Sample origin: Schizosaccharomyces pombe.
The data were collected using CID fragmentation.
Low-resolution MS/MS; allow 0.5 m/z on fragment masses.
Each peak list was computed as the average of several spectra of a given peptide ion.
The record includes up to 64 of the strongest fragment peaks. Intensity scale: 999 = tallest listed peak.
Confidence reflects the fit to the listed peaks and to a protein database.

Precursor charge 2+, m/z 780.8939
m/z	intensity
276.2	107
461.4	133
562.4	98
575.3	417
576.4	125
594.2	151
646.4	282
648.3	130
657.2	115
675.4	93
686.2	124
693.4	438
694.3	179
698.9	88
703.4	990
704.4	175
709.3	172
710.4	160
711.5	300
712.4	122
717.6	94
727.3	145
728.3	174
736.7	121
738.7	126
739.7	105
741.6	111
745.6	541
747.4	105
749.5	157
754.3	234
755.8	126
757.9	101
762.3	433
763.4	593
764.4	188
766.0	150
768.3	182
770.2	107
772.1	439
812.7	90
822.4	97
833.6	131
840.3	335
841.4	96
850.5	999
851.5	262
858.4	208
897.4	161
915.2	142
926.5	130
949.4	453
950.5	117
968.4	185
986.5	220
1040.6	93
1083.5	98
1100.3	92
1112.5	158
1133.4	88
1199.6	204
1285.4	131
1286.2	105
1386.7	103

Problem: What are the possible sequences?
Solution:
* TFLSYVFGANNATR, very strong, 99%

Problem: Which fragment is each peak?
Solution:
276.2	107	y2
461.4	133	y4
562.4	98	unknown
575.3	417	y5
576.4	125	y5 isotope
594.2	151	b5-H2O
646.4	282	y6
648.3	130	unknown
657.2	115	y12²⁺
675.4	93	unknown
686.2	124	unknown
693.4	438	b6-H2O
694.3	179	b6-H2O isotope
698.9	88	unknown
703.4	990	y7
704.4	175	y7 isotope
709.3	172	unknown
710.4	160	unknown
711.5	300	b6
712.4	122	b6 isotope
717.6	94	unknown
727.3	145	unknown
728.3	174	unknown
736.7	121	unknown
738.7	126	unknown
739.7	105	unknown
741.6	111	unknown
745.6	541	unknown
747.4	105	unknown
749.5	157	unknown
754.3	234	unknown
755.8	126	unknown
757.9	101	unknown
762.3	433	unknown
763.4	593	unknown
764.4	188	unknown
766.0	150	unknown
768.3	182	unknown
770.2	107	unknown
772.1	439	parent-H2O²⁺
812.7	90	unknown
822.4	97	unknown
833.6	131	unknown
840.3	335	b7-H2O
841.4	96	b7-H2O isotope
850.5	999	y8
851.5	262	y8 isotope
858.4	208	b7
897.4	161	b8-H2O
915.2	142	unknown
926.5	130	unknown
949.4	453	y9
950.5	117	y9 isotope
968.4	185	b9-H2O
986.5	220	b9
1040.6	93	unknown
1083.5	98	b10-NH3
1100.3	92	unknown
1112.5	158	y10
1133.4	88	unknown
1199.6	204	y11
1285.4	131	unknown
1286.2	105	unknown
1386.7	103	b13

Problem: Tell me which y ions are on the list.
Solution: y2, y4, y5, y6, y7, y8, y9, y10, y11 and y12.

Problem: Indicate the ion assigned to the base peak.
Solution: m/z 850.5 is y8: the last 8 residues (FGANNATR), charge 1+.

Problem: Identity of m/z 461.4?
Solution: The identity of the m/z 461.4 peak is y4: the last 4 residues (NATR), charge 1+.